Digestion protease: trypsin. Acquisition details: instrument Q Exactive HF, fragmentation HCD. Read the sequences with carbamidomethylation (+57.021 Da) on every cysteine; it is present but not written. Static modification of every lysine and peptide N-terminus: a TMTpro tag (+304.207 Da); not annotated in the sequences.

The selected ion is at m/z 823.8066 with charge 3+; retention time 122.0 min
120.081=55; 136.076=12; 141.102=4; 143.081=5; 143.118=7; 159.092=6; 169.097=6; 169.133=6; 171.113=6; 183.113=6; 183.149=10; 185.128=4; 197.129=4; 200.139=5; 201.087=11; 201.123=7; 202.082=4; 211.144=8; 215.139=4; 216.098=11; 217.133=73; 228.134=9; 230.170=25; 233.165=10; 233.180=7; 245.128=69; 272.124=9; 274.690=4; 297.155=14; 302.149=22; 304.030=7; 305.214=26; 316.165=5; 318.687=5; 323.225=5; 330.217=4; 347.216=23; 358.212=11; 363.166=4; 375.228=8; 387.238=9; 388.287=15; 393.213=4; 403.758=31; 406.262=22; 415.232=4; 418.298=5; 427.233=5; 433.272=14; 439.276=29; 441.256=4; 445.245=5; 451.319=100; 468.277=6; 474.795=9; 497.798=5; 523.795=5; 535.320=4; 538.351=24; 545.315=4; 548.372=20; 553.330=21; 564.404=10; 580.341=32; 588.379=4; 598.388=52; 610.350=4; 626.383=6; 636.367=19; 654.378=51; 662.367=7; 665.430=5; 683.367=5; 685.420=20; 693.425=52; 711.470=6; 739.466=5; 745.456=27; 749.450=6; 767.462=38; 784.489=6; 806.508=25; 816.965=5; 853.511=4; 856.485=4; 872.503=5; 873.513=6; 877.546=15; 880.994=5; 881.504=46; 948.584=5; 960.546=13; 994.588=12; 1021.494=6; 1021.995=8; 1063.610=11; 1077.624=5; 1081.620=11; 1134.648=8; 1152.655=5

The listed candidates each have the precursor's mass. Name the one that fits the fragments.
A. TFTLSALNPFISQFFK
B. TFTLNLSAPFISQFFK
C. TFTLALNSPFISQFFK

TFTLNLSAPFISQFFK, candidate B.

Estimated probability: 99%
Peak annotations: 451.319: y1, 598.388: y2, 745.456: y3, 873.513: y4, 960.546: y5, 406.262: b1, 553.330: b2, 654.378: b3, 767.462: b4, 881.504: b5, 994.588: b6, 1081.620: b7, 1152.655: b8, 856.485: y4-NH3, 535.320: b2-H2O, 636.367: b3-H2O, 749.450: b4-H2O, 1063.610: b7-H2O, 1134.648: b8-H2O, 626.383: a3, 739.466: a4, 853.511: a5, 316.165: int APF, 358.212: int PFI, 363.166: int SQF, 445.245: int PFIS, 120.081: imm. F, 305.214: whole tag